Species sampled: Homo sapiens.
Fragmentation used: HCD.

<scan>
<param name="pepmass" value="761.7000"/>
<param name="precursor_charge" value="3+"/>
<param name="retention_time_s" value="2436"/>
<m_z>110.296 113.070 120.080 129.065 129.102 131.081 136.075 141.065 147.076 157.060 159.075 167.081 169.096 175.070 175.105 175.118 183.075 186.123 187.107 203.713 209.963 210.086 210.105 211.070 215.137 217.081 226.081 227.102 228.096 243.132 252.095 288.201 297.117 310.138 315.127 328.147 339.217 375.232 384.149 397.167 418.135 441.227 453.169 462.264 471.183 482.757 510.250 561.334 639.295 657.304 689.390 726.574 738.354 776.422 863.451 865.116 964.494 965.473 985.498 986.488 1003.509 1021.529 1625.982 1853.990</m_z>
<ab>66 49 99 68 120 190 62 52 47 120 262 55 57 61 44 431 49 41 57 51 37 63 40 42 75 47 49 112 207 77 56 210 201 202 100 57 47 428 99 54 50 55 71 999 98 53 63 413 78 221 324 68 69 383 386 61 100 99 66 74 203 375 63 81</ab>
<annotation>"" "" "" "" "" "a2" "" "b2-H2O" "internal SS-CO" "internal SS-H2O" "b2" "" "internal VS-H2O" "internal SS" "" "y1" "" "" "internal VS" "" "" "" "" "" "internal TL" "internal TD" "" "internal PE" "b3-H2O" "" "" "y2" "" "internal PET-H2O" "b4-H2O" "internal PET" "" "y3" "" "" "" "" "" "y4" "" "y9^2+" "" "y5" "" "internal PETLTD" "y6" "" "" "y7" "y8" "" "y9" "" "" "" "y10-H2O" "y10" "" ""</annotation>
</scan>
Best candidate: ASSSSSPETLTDVGTSSQVSSLR (0.99)
Molecular formula: C91H155N27O41
Precursor error: -4.0 ppm
Intensity explained: 71%
From protein: Protein FAM221A (FAM221A, A4D161)
Organism: Homo sapiens